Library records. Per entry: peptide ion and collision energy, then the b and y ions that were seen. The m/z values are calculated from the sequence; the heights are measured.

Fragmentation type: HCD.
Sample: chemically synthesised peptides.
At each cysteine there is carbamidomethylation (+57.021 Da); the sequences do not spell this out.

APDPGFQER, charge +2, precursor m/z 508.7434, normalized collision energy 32
-----
169.097: 115 <b(2)+>
175.119: 68 <y(1)+>
284.124: 212 <b(3)+>
290.148: 3 <y(4)++>
304.162: 20 <y(2)+>
318.659: 3 <y(5)++>
367.185: 540 <y(6)++>
424.698: 48 <y(7)++>
432.220: 42 <y(3)+>
438.198: 3 <b(5)+>
473.225: 176 <y(8)++>
579.289: 47 <y(4)+>
585.267: 6 <b(6)+>
636.310: 144 <y(5)+>
713.325: 4 <b(7)+>
733.363: 999 <y(6)+>
848.390: 193 <y(7)+>
945.442: 17 <y(8)+>
-----

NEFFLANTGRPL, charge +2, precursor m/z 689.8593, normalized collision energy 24
-----
132.102: 7 <y(1)+>
229.155: 612 <y(2)+>
244.093: 780 <b(2)+>
385.256: 70 <y(3)+>
391.161: 999 <b(3)+>
421.248: 22 <y(8)++>
442.277: 233 <y(4)+>
494.782: 20 <y(9)++>
538.230: 364 <b(4)+>
543.325: 202 <y(5)+>
568.317: 134 <y(10)++>
575.786: 111 <b(10)++>
624.312: 32 <b(11)++>
632.838: 8 <y(11)++>
651.314: 195 <b(5)+>
657.368: 569 <y(6)+>
722.351: 103 <b(6)+>
728.405: 948 <y(7)+>
836.394: 16 <b(7)+>
841.489: 688 <y(8)+>
937.441: 34 <b(8)+>
988.557: 593 <y(9)+>
994.463: 5 <b(9)+>
1135.626: 393 <y(10)+>
1150.564: 303 <b(10)+>
-----

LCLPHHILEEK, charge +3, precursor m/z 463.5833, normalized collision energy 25
-----
147.113: 76 <y(1)+>
274.122: 391 <b(2)+>
276.155: 162 <y(2)+>
379.692: 59 <b(6)++>
384.716: 136 <y(6)++>
387.206: 54 <b(3)+>
405.198: 15 <y(3)+>
436.234: 35 <b(7)++>
453.246: 452 <y(7)++>
492.776: 62 <b(8)++>
501.772: 647 <y(8)++>
518.282: 70 <y(4)+>
557.297: 81 <b(9)++>
558.314: 794 <y(9)++>
621.318: 66 <b(5)+>
621.819: 43 <b(10)++>
631.366: 100 <y(5)+>
638.329: 999 <y(10)++>
758.377: 19 <b(6)+>
768.425: 164 <y(6)+>
905.484: 66 <y(7)+>
1002.537: 171 <y(8)+>
-----

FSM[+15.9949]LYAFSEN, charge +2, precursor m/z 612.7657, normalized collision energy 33
-----
133.061: 999 <y(1)+>
235.108: 98 <b(2)+>
262.103: 94 <y(2)+>
349.135: 144 <y(3)+>
382.143: 187 <b(3)+>
495.227: 154 <b(4)+>
496.204: 83 <y(4)+>
567.241: 43 <y(5)+>
658.291: 40 <b(5)+>
729.328: 111 <b(6)+>
-----

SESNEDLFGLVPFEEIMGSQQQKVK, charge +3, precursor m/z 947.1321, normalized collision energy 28
-----
147.113: 62 <y(1)+>
217.082: 175 <b(2)+>
246.181: 31 <y(2)+>
304.114: 29 <b(3)+>
374.276: 42 <y(3)+>
418.157: 27 <b(4)+>
502.335: 40 <y(4)+>
517.277: 29 <y(9)++>
547.199: 86 <b(5)+>
630.393: 23 <y(5)+>
662.226: 78 <b(6)+>
702.861: 30 <y(12)++>
758.452: 18 <y(6)+>
775.310: 42 <b(7)+>
776.395: 25 <y(13)++>
824.922: 999 <y(14)++>
845.484: 31 <y(7)+>
874.456: 209 <y(15)++>
902.505: 217 <y(8)+>
922.379: 41 <b(8)+>
930.998: 85 <y(16)++>
959.509: 489 <y(17)++>
1033.043: 375 <y(18)++>
1033.546: 707 <y(9)+>
1089.585: 135 <y(19)++>
1146.630: 86 <y(10)+>
1147.099: 111 <y(20)++>
1275.673: 60 <y(11)+>
1404.715: 58 <y(12)+>
1648.836: 407 <y(14)+>
1747.905: 22 <y(15)+>
-----

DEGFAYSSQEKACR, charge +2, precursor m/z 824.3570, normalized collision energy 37
-----
175.119: 182 <y(1)+>
245.077: 765 <b(2)+>
302.098: 999 <b(3)+>
335.150: 123 <y(2)+>
406.187: 231 <y(3)+>
439.711: 50 <y(7)++>
449.167: 121 <b(4)+>
483.227: 100 <y(8)++>
520.204: 64 <b(5)+>
534.282: 295 <y(4)+>
564.759: 91 <y(9)++>
600.277: 60 <y(10)++>
663.324: 164 <y(5)+>
673.812: 14 <y(11)++>
683.267: 7 <b(6)+>
702.322: 21 <y(12)++>
766.844: 8 <y(13)++>
791.383: 136 <y(6)+>
878.415: 338 <y(7)+>
965.447: 709 <y(8)+>
1128.510: 469 <y(9)+>
1199.547: 340 <y(10)+>
1346.616: 19 <y(11)+>
1403.637: 24 <y(12)+>
-----

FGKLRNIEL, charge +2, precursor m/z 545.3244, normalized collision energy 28
-----
132.102: 95 <y(1)+>
205.097: 58 <b(2)+>
261.145: 58 <y(2)+>
333.192: 44 <b(3)+>
358.714: 46 <b(6)++>
374.229: 8 <y(3)+>
415.256: 235 <b(7)++>
443.279: 215 <y(7)++>
446.276: 54 <b(4)+>
471.790: 239 <y(8)++>
479.777: 999 <b(8)++>
602.377: 35 <b(5)+>
644.373: 144 <y(5)+>
716.420: 65 <b(6)+>
757.457: 286 <y(6)+>
829.504: 242 <b(7)+>
885.552: 70 <y(7)+>
942.573: 112 <y(8)+>
958.547: 168 <b(8)+>
-----

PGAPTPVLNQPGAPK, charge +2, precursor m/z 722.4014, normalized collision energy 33
-----
147.113: 379 <y(1)+>
155.081: 904 <b(2)+>
226.119: 999 <b(3)+>
244.166: 850 <y(2)+>
315.203: 120 <y(3)+>
323.171: 148 <b(4)+>
424.219: 222 <b(5)+>
469.277: 731 <y(5)+>
510.795: 879 <y(10)++>
561.319: 142 <y(11)++>
597.336: 87 <y(6)+>
609.846: 168 <y(12)++>
620.340: 108 <b(7)+>
711.378: 274 <y(7)+>
824.462: 364 <y(8)+>
923.531: 117 <y(9)+>
975.526: 174 <b(10)+>
1020.584: 884 <y(10)+>
1121.631: 153 <y(11)+>
1218.684: 311 <y(12)+>
-----

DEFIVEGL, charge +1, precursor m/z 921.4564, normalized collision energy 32
-----
132.102: 19 <y(1)+>
189.123: 29 <y(2)+>
245.077: 735 <b(2)+>
318.166: 31 <y(3)+>
392.145: 999 <b(3)+>
417.234: 14 <y(4)+>
505.229: 196 <b(4)+>
604.298: 22 <b(5)+>
-----

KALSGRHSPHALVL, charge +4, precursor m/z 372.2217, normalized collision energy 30
-----
132.102: 452 <y(1)+>
200.139: 11 <b(2)+>
231.170: 16 <y(2)+>
307.193: 6 <b(6)++>
313.223: 5 <b(3)+>
357.865: 935 <b(10)+++>
375.722: 8 <b(7)++>
381.544: 999 <b(11)+++>
400.255: 2 <b(4)+>
419.238: 273 <b(8)++>
419.239: 273 <b(12)+++>
437.251: 17 <y(8)++>
452.262: 15 <b(13)+++>
453.261: 5 <y(13)+++>
467.764: 35 <b(9)++>
515.301: 12 <y(9)++>
536.294: 420 <b(10)++>
571.812: 716 <b(11)++>
613.378: 4 <b(6)+>
628.355: 210 <b(12)++>
750.437: 3 <b(7)+>
837.469: 9 <b(8)+>
-----

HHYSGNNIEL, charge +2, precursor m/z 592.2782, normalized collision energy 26
-----
132.102: 90 <y(1)+>
261.145: 122 <y(2)+>
275.125: 90 <b(2)+>
348.646: 64 <b(6)++>
405.668: 999 <b(7)++>
438.188: 26 <b(3)+>
462.210: 376 <b(8)++>
525.220: 19 <b(4)+>
526.731: 319 <b(9)++>
582.242: 23 <b(5)+>
696.285: 127 <b(6)+>
810.328: 868 <b(7)+>
923.412: 570 <b(8)+>
1052.454: 127 <b(9)+>
-----

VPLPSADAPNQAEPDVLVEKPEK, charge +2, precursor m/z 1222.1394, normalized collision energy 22
-----
197.128: 38 <b(2)+>
310.213: 39 <b(3)+>
373.208: 243 <y(3)+>
501.303: 191 <y(4)+>
565.334: 91 <b(6)+>
630.346: 125 <y(5)+>
680.361: 512 <b(7)+>
729.414: 86 <y(6)+>
751.398: 411 <b(8)+>
842.498: 94 <y(7)+>
941.567: 192 <y(8)+>
962.494: 51 <b(10)+>
1067.537: 999 <y(20)++>
1090.553: 65 <b(11)+>
1124.079: 175 <y(21)++>
1149.087: 49 <b(22)++>
1153.646: 375 <y(10)+>
1161.590: 97 <b(12)+>
1172.605: 84 <y(22)++>
1282.689: 94 <y(11)+>
1290.632: 291 <b(13)+>
1353.726: 56 <y(12)+>
1502.712: 66 <b(15)+>
1601.781: 66 <b(16)+>
1692.880: 187 <y(15)+>
1763.917: 167 <y(16)+>
-----

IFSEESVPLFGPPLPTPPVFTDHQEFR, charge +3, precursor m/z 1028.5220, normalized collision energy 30
-----
175.119: 73 <y(1)+>
226.119: 9 <y(3)++>
261.160: 178 <b(2)+>
322.187: 124 <y(2)+>
348.192: 71 <b(3)+>
451.230: 49 <y(3)+>
477.234: 37 <b(4)+>
540.249: 22 <y(8)++>
579.289: 59 <y(4)+>
606.277: 55 <b(5)+>
638.309: 121 <y(10)++>
686.836: 997 <y(11)++>
693.309: 47 <b(6)+>
716.347: 470 <y(5)+>
785.886: 150 <y(13)++>
792.377: 44 <b(7)+>
831.374: 56 <y(6)+>
842.428: 20 <y(14)++>
890.954: 38 <y(15)++>
932.422: 80 <y(7)+>
939.481: 999 <y(16)++>
967.992: 249 <y(17)++>
1041.526: 135 <y(18)++>
1079.490: 124 <y(8)+>
1146.594: 729 <y(20)++>
1178.559: 32 <y(9)+>
1196.128: 19 <y(21)++>
1239.644: 14 <y(22)++>
1275.612: 132 <y(10)+>
1368.687: 13 <y(24)++>
1372.664: 408 <y(11)+>
1412.203: 20 <y(25)++>
1570.765: 452 <y(13)+>
1780.902: 56 <y(15)+>
1934.976: 19 <y(17)+>
-----